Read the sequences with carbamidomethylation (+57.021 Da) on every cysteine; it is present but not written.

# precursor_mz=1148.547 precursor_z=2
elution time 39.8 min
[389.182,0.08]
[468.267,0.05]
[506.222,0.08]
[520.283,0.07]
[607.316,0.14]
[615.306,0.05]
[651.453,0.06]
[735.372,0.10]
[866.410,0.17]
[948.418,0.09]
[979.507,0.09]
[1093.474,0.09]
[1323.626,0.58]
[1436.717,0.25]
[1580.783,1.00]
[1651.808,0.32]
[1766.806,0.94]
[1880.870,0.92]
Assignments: 520.283 (y4); 607.316 (y5); 735.372 (y6); 866.410 (y7); 979.507 (y8); 1323.626 (y11); 1436.717 (y12); 1580.783 (y14); 1651.808 (y15); 1766.806 (y16); 1880.870 (y17)
Top candidate: SSQINDAGSIDQTLMQSMELK [high, 99%]
Mods: none; Theoretical neutral mass: 2295.0723 Da; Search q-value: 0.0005

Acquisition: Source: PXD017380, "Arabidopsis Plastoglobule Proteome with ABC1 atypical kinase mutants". Taxon: Arabidopsis thaliana. Sample details: strain: Col-0; time: 2.5 weeks growth; medium: soil, 16 hour photoperiod. Peptides were produced with trypsin as the protease. The instrument in this experiment was Q Exactive.